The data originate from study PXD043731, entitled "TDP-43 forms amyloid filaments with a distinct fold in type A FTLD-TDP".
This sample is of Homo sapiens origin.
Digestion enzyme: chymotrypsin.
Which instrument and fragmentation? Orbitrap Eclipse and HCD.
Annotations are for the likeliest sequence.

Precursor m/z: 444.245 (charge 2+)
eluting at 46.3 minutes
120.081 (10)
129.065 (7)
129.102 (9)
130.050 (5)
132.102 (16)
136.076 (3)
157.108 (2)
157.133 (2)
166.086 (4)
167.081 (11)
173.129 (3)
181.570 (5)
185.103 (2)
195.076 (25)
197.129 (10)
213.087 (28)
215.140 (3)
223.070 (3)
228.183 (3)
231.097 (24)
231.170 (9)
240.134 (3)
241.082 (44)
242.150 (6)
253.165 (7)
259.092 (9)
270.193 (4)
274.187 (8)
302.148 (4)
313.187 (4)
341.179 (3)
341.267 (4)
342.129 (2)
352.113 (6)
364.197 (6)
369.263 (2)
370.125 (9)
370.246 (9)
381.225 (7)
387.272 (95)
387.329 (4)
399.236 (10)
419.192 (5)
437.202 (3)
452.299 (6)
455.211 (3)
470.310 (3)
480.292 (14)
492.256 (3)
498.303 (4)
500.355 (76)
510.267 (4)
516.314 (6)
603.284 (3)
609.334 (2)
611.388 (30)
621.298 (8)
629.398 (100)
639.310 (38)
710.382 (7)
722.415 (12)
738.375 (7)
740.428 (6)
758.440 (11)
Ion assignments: y(1) (132.10); a(2) (231.10); y(2) (231.17); b(2)-18 (241.08); b(2) (259.09); internal IR (270.19); y(3)-18 (369.26); b(3)-18 (370.13); y(3)-17 (370.25); internal EIR-18 (381.23); y(3) (387.27); internal EIR (399.24); internal EIRV (498.30); y(4) (500.36); y(5)-18 (611.39); y(5) (629.40); b(5)-18 (639.31); b(6)-18 (738.38); y(6)-18 (740.43); y(6) (758.44)
Proposed sequence: EEEIRVL
Match probability: 0.99
Cleavages seen: 6 of 6 | Measured neutral mass: 886.475 Da | Stretches of unproven order: none